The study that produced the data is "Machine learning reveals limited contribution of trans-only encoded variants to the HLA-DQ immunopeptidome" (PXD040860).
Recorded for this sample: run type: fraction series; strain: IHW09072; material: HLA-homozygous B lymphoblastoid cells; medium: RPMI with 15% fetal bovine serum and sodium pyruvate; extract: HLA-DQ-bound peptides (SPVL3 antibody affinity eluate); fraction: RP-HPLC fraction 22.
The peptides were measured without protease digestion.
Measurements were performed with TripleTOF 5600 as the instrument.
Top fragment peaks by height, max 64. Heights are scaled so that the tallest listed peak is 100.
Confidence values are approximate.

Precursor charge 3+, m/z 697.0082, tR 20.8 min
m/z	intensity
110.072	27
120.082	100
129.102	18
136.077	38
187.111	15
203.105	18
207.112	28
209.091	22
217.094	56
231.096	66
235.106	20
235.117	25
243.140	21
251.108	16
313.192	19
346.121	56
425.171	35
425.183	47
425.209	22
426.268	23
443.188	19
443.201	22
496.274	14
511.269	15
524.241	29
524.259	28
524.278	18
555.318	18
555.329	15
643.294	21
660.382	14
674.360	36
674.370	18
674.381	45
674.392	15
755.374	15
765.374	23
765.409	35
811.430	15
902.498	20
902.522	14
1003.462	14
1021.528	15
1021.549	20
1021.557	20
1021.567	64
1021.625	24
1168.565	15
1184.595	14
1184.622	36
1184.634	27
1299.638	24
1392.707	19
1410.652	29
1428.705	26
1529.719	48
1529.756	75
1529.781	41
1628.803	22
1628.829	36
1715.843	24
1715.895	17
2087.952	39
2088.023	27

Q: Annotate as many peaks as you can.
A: {"y6": 674.37, "y7": 811.43, "y9": 1021.57, "y10": 1184.63, "y11": 1299.64, "y12": 1428.71, "y13": 1529.76, "y13(2+)": 765.37, "y14": 1628.83, "y15": 1715.84, "y2-H2O": 231.10, "b2-H2O": 209.09, "b4-H2O": 443.19, "int PSKI": 426.27, "int YPLH": 511.27, "int PLHPSK": 660.38, "imm H": 110.07, "imm F": 120.08, "imm Y": 136.08}

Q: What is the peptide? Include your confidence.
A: EPFSVTEDYPLHPSKIET
How sure: 99%
Alternative assignments: n/a